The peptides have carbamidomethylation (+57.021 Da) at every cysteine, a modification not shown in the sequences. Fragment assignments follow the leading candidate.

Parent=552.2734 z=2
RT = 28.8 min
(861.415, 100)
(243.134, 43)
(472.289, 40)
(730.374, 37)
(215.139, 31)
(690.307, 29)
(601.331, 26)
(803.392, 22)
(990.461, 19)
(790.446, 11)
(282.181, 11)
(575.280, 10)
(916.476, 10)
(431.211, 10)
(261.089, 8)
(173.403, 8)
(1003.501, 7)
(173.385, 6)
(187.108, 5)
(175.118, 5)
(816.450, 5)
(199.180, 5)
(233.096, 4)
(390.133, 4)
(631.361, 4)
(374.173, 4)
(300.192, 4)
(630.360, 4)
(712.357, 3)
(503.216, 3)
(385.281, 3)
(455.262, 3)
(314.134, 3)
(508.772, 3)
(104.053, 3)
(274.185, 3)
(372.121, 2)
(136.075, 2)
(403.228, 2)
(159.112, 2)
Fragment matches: [(861.415, "y7"), (243.134, "b2"), (472.289, "y4"), (730.374, "y6"), (215.139, "a2"), (601.331, "y5"), (990.461, "y8"), (431.211, "y7++"), (261.089, "internal-EM"), (175.118, "y1"), (233.096, "internal-EM-CO"), (390.133, "internal-EME"), (374.173, "b3"), (712.357, "y6-H2O"), (503.216, "b4"), (455.262, "y4-NH3"), (314.134, "internal-EPS"), (104.053, "immonium M"), (372.121, "internal-EME-H2O")]
Best match: LEMEEPSLR, probability 0.99
Chemical formula: C46H78N12O17S
Calculated mass: 1102.5329 Da
Precursor mass error: -0.6 ppm
Backbone bonds with an ion: 6 of 8
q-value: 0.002
Protein: 50S ribosomal protein L25 (rplY, A0A0D8FUX0)
Residues: 113-121
Protein's organism: Ferrimicrobium acidiphilum
Observed mass: 1102.532 Da
Specificity: one end was not made by the enzyme
Residues whose order the peaks leave open: P6-L8

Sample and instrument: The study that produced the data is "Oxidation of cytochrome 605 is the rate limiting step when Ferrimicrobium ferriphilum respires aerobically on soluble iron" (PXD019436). Species: Ferrimicrobium acidiphilum DSM 19497. Protease for the digest: trypsin. The instrument was Orbitrap Fusion, and the fragmentation method was HCD.